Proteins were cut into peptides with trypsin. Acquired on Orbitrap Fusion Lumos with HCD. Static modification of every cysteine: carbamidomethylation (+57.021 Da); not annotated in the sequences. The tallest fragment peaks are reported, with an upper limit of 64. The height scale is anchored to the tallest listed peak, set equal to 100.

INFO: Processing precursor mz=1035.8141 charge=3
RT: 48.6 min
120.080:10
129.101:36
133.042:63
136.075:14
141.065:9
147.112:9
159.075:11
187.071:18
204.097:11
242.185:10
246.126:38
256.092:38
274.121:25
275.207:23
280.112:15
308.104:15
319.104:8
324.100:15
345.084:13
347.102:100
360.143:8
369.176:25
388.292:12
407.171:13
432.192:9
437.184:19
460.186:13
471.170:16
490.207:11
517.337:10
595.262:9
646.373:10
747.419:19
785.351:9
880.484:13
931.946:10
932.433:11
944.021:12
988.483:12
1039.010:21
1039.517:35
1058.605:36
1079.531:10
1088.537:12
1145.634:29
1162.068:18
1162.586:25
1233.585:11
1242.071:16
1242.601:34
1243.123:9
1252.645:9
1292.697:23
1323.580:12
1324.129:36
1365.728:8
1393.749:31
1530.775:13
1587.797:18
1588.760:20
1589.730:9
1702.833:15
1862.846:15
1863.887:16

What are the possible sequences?
GECLYCFVTLCDGHTFSPTLTEELKK, 0.99

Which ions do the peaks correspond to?
mz,ion
120.080,imm(F)
129.101,y1-H2O
133.042,imm(C(cam))
136.075,imm(Y)
147.112,y1
159.075,a2
187.071,b2
242.185,LK internal
246.126,CL-CO internal
274.121,CL internal
275.207,y2
280.112,CF-CO internal
308.104,CF internal
319.104,a3
324.100,YC internal
347.102,b3
388.292,y3
407.171,CFV internal
437.184,CLY internal
460.186,b4
471.170,YCF internal
517.337,y4
646.373,y5
747.419,y6
931.946,y16(2+)
988.483,y17(2+)
1039.010,y18(2+)
1039.517,y18(2+) 13C
1058.605,y9
1079.531,y19-H2O(2+)
1088.537,y19(2+)
1145.634,y10
1162.068,y20(2+)
1233.585,y21-NH3(2+)
1242.071,y21(2+)
1292.697,y11
1393.749,y12
1587.797,y14
1702.833,y15

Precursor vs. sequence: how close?
The expected m/z is 1035.8171, making the error -2.9 ppm.

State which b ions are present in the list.
b2, b3 and b4.